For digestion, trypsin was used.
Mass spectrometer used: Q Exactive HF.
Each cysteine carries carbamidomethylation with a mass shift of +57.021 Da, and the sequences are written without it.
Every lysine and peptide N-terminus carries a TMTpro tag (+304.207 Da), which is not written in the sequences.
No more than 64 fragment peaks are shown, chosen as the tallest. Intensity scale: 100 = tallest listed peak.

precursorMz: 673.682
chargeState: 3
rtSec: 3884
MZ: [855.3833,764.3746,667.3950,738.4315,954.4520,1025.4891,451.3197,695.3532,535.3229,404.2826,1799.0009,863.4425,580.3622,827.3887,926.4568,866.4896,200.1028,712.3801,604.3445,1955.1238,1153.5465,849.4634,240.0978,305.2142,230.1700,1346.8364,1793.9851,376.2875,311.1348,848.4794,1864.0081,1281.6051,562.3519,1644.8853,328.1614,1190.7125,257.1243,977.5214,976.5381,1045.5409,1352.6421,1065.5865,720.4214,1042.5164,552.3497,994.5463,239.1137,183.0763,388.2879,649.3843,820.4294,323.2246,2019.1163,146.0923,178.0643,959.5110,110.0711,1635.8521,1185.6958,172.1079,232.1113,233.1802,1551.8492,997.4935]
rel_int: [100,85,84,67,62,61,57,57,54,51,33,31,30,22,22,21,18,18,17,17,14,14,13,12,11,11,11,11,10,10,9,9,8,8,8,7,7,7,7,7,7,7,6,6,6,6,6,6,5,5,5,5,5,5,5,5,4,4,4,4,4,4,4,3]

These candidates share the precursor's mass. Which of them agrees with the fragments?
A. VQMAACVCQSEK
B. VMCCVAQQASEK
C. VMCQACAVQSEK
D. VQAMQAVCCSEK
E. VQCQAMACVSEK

B. Series b and y, matched ions: 5 for A, 16 for B, 7 for C, 5 for D and 6 for E.

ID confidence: almost certain, 99%
Fragment assignments: 172.1079 int. AQ-CO, 200.1028 int. AQ, 257.1243 int. QQ, 305.2142 intact tag, 328.1614 int. AQQ, 376.2875 a(1), 404.2826 b(1), 451.3197 y(1), 535.3229 b(2), 562.3519 y(2)-H2O, 580.3622 y(2), 649.3843 y(3)-H2O, 667.3950 y(3), 695.3532 b(3), 720.4214 y(4)-H2O, 738.4315 y(4), 827.3887 a(4), 848.4794 y(5)-H2O, 849.4634 y(5)-NH3, 855.3833 b(4), 866.4896 y(5), 926.4568 a(5), 954.4520 b(5), 976.5381 y(6)-H2O, 977.5214 y(6)-NH3, 994.5463 y(6), 997.4935 a(6), 1025.4891 b(6), 1065.5865 y(7), 1153.5465 b(7), 1281.6051 b(8), 1352.6421 b(9)